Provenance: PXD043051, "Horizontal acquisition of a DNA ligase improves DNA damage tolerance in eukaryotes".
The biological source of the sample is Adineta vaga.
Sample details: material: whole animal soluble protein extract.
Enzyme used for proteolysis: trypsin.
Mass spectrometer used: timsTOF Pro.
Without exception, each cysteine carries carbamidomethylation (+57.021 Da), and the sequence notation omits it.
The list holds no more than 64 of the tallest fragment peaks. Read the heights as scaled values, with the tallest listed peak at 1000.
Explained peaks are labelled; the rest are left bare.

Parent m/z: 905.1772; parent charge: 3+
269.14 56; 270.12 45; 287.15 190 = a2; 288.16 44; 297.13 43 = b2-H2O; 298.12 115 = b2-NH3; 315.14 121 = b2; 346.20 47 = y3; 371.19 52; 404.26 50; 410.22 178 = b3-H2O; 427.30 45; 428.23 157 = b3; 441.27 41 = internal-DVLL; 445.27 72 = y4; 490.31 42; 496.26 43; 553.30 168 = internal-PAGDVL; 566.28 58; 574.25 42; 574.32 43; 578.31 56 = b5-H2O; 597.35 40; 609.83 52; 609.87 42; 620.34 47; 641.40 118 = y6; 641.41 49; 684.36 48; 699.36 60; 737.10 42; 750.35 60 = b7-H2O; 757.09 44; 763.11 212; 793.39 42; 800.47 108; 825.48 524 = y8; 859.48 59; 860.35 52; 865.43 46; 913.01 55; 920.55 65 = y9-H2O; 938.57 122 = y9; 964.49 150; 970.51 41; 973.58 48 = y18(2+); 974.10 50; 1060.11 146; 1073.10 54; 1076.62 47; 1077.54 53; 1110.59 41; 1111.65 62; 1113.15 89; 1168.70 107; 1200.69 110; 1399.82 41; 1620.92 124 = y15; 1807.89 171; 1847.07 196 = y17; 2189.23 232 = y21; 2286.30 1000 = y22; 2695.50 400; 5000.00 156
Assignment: QWLPAGDVLLTM[+15.9949]IAIHLPSPVVAQK (good)
Mods: oxidation on M12; Elemental formula: C126H205N31O33S; Monoisotopic mass: 2712.5037 Da; Precursor mass error: +2.2 ppm